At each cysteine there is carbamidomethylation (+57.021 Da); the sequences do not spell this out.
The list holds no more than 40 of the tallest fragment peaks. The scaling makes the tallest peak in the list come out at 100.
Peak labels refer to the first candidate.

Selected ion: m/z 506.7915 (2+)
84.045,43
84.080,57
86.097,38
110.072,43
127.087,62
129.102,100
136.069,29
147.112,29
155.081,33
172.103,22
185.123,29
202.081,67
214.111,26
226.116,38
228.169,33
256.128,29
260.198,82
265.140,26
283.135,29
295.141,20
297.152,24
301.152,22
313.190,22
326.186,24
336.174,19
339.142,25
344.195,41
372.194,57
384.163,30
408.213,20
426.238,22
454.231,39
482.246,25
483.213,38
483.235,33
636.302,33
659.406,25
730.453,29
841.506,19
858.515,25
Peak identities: [(260.198, "y2"), (659.406, "y6"), (730.453, "y7"), (858.515, "y8"), (155.081, "b2"), (283.135, "b3"), (636.302, "b7-H2O"), (127.087, "a2"), (301.152, "int. SNV"), (84.045, "immonium Q-NH3"), (84.080, "immonium K-NH3"), (86.097, "immonium L/I")]
Likeliest peptide: GPQASNVVKL (confidence 0.90)
Theoretical neutral mass: 1011.5713 Da
Error: -2.8 ppm
Explained intensity: 34%
Backbone bonds with an ion: 4 of 9
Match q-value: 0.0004
Protein match: Cold shock protein CspD (cspD, P51777)
Organism: Bacillus subtilis
Observed mass: 1011.568 Da

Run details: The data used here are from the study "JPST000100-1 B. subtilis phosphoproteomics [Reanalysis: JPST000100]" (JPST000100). Biological source: Bacillus subtilis. Conditions of this sample: extract: phosphopeptide enrichment. For digestion, trypsin was used. MS instrument: TripleTOF 5600.